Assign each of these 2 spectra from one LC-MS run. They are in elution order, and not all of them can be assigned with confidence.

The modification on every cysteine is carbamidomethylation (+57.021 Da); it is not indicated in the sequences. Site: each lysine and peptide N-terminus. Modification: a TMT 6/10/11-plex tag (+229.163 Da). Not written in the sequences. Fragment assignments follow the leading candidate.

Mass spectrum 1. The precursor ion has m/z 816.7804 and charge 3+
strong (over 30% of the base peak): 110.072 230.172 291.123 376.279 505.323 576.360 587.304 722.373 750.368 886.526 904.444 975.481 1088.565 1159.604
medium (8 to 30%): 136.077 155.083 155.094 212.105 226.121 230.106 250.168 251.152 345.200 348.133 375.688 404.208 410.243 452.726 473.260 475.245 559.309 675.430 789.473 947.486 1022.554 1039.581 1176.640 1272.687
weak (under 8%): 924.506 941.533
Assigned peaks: {"y1": 376.28, "y2": 505.32, "y3": 576.36, "y4": 675.43, "y5": 789.47, "y6": 886.53, "y7": 1039.58, "y8": 1176.64, "b1": 345.20, "b2": 473.26, "b3": 587.30, "b4": 750.37, "b6": 904.44, "b7": 975.48, "b8": 1088.57, "b9": 1159.60, "b10": 1272.69, "y7-NH3": 1022.55, "a3": 559.31, "a4": 722.37, "a7": 947.49, "int. PG": 155.08, "int. PN": 212.11, "int. PGA": 226.12, "int. IH": 251.15, "int. HH[Oxidation]": 291.12, "int. IHH[Oxidation]": 404.21, "int. PGAIA": 410.24, "int. AIHH[Oxidation]": 475.25, "immonium H": 110.07, "immonium Y": 136.08, "cleaved tag": 230.17}
Candidates:
- DQNYPGAIAIHH[Oxidation]PNVAEK, 70%

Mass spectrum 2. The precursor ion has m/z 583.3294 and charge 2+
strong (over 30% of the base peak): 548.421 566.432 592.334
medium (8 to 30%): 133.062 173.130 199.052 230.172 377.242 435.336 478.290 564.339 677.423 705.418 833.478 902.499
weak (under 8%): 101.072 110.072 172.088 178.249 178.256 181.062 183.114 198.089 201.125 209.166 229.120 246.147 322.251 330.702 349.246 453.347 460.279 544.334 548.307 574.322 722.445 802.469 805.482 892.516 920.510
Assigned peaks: {"y1": 133.06, "y2": 246.15, "y5": 574.32, "b1": 377.24, "b2": 478.29, "b3": 592.33, "b4": 705.42, "b5": 833.48, "b6": 920.51, "y2-NH3": 229.12, "b2-H2O": 460.28, "b6-H2O": 902.50, "a1": 349.25, "a3": 564.34, "a4": 677.42, "a5": 805.48, "a6": 892.52, "int. SL-CO": 173.13, "int. SL-H2O": 183.11, "int. SL": 201.13, "immonium Q": 101.07, "cleaved tag": 230.17}
Candidates:
- FTNLQSLN, 99%

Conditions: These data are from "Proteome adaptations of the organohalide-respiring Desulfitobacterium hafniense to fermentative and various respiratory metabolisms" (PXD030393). The sample under study is from Desulfitobacterium hafniense DCB-2. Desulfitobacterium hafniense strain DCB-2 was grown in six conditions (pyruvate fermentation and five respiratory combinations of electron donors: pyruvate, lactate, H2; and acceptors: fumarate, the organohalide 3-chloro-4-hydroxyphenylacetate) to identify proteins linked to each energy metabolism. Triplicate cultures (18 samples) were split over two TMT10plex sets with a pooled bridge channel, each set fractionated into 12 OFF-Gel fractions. Experimental condition: strain: DCB-2; material: cells; extract: OFF-Gel peptide fraction; fraction: 04. Enzyme: trypsin. Recorded with HCD fragmentation (instrument: Orbitrap Fusion Lumos).